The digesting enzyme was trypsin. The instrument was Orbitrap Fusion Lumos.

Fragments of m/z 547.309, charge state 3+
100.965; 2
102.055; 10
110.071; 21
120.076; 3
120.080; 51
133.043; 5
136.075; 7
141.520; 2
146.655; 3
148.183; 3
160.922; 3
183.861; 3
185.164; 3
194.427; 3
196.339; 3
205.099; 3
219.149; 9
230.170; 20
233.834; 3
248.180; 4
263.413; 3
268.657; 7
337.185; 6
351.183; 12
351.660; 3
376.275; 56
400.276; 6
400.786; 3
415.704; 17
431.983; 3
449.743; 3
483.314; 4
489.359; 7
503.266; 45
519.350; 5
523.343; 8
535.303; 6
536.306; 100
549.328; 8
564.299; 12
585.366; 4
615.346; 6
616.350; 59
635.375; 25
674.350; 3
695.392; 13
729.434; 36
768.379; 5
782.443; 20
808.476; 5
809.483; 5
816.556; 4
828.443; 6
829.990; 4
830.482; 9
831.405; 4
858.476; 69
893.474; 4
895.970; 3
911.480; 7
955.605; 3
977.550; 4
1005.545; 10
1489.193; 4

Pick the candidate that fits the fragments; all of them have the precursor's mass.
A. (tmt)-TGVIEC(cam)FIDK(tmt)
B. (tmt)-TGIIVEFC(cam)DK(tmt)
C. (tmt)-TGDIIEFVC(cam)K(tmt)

C, (tmt)-TGDIIEFVC(cam)K(tmt). Matching the b and y ions to the spectrum gives 3 for A, 1 for B and 11 for C.

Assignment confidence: firm
Fragment ions:
mz,ion
102.06,imm(E)
120.08,imm(F)
133.04,imm(C(cam))
230.17,tag ion
268.66,y(2)^2+
376.28,y(1)
503.27,b(3)
536.31,y(2)
616.35,b(4)
635.38,y(3)
729.43,b(5)
782.44,y(4)
830.48,a(6)
858.48,b(6)
893.47,y(5)-H2O
911.48,y(5)
977.55,a(7)
1005.55,b(7)